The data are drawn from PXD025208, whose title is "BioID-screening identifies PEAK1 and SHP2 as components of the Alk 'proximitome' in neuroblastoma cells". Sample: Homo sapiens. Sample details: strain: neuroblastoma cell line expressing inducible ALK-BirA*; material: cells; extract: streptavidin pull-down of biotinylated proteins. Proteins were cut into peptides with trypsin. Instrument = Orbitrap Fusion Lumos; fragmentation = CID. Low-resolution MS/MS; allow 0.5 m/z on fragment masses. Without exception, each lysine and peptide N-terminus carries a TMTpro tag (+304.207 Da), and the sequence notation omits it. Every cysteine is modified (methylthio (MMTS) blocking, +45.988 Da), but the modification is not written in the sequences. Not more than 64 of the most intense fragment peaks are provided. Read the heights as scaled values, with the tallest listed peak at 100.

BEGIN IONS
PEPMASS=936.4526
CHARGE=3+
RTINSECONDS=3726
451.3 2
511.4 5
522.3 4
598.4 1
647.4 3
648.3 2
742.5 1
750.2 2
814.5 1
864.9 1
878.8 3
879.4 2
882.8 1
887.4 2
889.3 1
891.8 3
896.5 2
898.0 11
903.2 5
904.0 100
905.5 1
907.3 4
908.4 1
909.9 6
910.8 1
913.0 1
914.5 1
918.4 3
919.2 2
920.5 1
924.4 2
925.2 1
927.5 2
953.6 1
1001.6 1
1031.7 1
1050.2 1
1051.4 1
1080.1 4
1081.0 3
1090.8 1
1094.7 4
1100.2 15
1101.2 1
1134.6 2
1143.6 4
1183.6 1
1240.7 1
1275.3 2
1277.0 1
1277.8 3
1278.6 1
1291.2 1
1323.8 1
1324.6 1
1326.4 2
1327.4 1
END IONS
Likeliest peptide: HS(ph)PTEDEESAKAEADAYIR
Estimated probability: 95%
Modified residues: phosphorylation on S2
Elemental formula: C104[13C]14H186N27[15N]4O45P
Calculated mass: 2806.3308 Da
Precursor error: +1.8 ppm
Explained intensity: 59%
Protein match: Microtubule-associated protein 1B (MAP1B, P46821)
Location: 969-987
Observed mass: 2806.336 Da
Order not shown by the fragments: H1-S2, P3-D6, E7-D15, A16-R19
Explained peaks: 904.0 (precursor-H3PO4^3), 1100.2 (y17^2), 511.4 (b2-H3PO4), 1143.6 (b15^2), 1094.7 (b15-H3PO4^2), 522.3 (y4), 918.4 (b5-H2O), 879.4 (y13^2), 919.2 (b5-H2O M+1)